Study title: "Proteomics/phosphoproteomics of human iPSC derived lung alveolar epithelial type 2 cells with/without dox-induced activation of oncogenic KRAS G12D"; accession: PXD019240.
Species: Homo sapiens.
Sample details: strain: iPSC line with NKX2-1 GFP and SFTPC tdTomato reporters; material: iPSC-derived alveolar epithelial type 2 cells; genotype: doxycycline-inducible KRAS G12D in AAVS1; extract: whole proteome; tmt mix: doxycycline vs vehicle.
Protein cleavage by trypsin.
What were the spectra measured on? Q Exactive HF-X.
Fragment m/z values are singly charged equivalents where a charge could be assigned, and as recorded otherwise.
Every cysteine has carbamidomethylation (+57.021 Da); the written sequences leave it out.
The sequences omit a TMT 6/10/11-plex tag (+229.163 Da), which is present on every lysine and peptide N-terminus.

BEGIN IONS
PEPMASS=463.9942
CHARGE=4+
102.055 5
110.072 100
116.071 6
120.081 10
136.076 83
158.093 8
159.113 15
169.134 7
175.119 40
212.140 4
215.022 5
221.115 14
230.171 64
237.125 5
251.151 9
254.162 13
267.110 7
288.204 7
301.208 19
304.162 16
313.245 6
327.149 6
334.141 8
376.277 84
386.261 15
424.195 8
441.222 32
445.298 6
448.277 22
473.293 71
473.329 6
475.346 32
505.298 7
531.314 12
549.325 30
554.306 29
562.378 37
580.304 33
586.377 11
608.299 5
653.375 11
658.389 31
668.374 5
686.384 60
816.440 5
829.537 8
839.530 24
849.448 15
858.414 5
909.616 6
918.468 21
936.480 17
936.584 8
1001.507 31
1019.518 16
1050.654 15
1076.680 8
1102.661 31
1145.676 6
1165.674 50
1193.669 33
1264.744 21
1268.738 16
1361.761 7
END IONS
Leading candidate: AFTHYSTYVLHER
Probability: 99%
Chemical formula: C83[13C]4H126N21[15N]O23 | Precursor mass error: +0.3 ppm | Explained intensity: 51% | Bond coverage: 12 of 12 | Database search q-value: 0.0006 | Species: Homo sapiens | Stretches of unproven order: none
Annotation: 175.12 is y1 | 304.16 is y2 | 441.22 is y3 | 221.12 is y3^2 | 554.31 is y4 | 653.38 is y5 | 816.44 is y6 | 301.21 is b1 | 448.28 is b2 | 549.33 is b3 | 686.38 is b4 | 849.45 is b5 | 936.48 is b6 | 158.09 is y1-NH3 | 424.20 is y3-NH3 | 531.31 is b3-H2O | 668.37 is b4-H2O | 918.47 is b6-H2O | 1019.52 is b7-H2O | 658.39 is a4 | 251.15 is int. LH | 267.11 is int. HE | 102.06 is immonium E | 110.07 is immonium H | 120.08 is immonium F | 136.08 is immonium Y | 230.17 is intact tag